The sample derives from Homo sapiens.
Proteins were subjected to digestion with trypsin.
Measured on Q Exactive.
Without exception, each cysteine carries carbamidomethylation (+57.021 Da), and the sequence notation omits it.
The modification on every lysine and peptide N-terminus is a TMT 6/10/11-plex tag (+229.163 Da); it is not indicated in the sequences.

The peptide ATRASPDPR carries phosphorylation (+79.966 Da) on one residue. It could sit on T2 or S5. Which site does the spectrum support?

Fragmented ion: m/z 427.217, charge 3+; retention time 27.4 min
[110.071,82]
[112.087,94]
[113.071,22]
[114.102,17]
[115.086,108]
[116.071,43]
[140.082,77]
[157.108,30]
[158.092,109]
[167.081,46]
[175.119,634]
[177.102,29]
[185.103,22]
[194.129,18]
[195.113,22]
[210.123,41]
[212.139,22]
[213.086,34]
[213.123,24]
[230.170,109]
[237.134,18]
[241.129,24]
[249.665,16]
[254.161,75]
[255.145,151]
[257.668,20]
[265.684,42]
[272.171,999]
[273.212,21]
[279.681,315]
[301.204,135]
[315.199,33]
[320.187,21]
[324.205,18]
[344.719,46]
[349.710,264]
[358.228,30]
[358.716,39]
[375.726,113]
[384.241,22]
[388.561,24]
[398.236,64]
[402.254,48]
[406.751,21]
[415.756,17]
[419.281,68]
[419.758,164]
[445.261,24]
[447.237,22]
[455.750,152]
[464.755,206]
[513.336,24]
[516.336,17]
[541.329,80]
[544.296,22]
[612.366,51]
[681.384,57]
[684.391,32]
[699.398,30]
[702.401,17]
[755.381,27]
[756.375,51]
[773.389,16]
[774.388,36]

It sits on S5: ATRAS[+79.9663]PDPR. For b(3)++ at 279.681, b(4)++ at 315.199 and b(2) at 402.254, S5 gives a match and placement on T2 gives none.

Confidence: firm
Assigned peaks:
  112.087 imm R-NH3
  157.108 y(1)-H2O
  158.092 y(1)-NH3
  175.119 y(1)
  213.086 int(PD)
  230.170 whole tag
  254.161 y(2)-H2O
  255.145 y(2)-NH3
  272.171 y(2)
  273.212 a(1)
  279.681 b(3)++
  301.204 b(1)
  315.199 b(4)++
  349.710 b(5)-H3PO4++
  384.241 b(2)-H2O
  398.236 b(6)-H3PO4++
  402.254 b(2)
  455.750 b(7)-H3PO4++
  541.329 b(3)-NH3
  612.366 b(4)-NH3